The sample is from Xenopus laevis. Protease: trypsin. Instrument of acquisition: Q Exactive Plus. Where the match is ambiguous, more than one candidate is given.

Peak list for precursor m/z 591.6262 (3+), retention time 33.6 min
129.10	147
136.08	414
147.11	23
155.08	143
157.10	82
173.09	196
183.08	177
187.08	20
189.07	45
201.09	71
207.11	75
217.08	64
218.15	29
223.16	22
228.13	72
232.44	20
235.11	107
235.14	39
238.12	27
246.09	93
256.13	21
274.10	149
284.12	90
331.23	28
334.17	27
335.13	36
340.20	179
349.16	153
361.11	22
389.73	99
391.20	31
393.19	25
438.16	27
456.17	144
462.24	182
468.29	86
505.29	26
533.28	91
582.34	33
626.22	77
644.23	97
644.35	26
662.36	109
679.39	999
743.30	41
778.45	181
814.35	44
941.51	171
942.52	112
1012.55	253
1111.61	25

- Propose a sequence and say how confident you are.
  * EATDGMGVAYVPNHIAK (very high)

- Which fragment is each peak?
  129.10: y1-H2O | 136.08: Imm-Y | 147.11: y1 | 157.10: int(GV) | 173.09: a2 | 183.08: b2-H2O | 189.07: int(GM) | 201.09: b2 | 207.11: int(AY-CO) | 217.08: int(TD) | 218.15: y2 | 228.13: int(GVA) | 235.11: int(AY) | 246.09: int(GMG) | 274.10: int(TDG) | 284.12: b3-H2O | 331.23: y3 | 334.17: int(VAY) | 340.20: y6++ | 349.16: int(PNH) | 361.11: int(DGMG) | 389.73: y7++ | 391.20: int(GVAY) | 456.17: b5-H2O | 462.24: int(PNHI) | 468.29: y4 | 533.28: int(PNHIA) | 582.34: y5 | 644.23: b7-H2O | 662.36: y6-NH3 | 679.39: y6 | 743.30: b8-H2O | 778.45: y7 | 1012.55: y9